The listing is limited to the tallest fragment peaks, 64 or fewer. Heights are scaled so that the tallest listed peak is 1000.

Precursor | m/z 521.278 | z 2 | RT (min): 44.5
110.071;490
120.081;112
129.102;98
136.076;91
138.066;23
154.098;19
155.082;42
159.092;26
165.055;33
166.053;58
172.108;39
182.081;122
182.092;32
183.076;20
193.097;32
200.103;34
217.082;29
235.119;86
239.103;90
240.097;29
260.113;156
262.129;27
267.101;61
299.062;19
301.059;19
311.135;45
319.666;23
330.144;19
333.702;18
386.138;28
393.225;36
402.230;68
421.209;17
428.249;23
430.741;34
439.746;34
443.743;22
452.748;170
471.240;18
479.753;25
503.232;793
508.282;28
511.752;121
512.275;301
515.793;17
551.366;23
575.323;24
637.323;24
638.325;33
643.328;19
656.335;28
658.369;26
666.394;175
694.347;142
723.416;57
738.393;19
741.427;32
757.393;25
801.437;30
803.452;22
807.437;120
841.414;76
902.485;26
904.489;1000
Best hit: HPIRIADGY 0.99
Molecular formula: C47H72N14O13
Intensity explained: 54%
Bonds covered: 5 of 8
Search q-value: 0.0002
Protein's organism: Homo sapiens
Observed mass: 1040.541 Da
Annotation: 110.071 H immonium, 136.076 Y immonium, 182.081 y1, 235.119 b2, 239.103 y2, 393.225 b7-H2O++, 402.230 b7++, 430.741 b8++, 443.743 y8-H2O++, 452.748 y8++, 512.275 precursor-H2O++, 551.366 int(PIRIA), 666.394 int(PIRIAD), 694.347 y6, 803.452 b7, 807.437 y7, 904.489 y8

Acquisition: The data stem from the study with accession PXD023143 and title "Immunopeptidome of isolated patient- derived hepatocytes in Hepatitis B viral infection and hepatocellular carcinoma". The biological material was derived from Homo sapiens. Sample conditions: extract: HLA-I bound peptides (immunoprecipitation). Enzyme field: none; sample not digested. These are HCD spectra acquired on Orbitrap Fusion Lumos.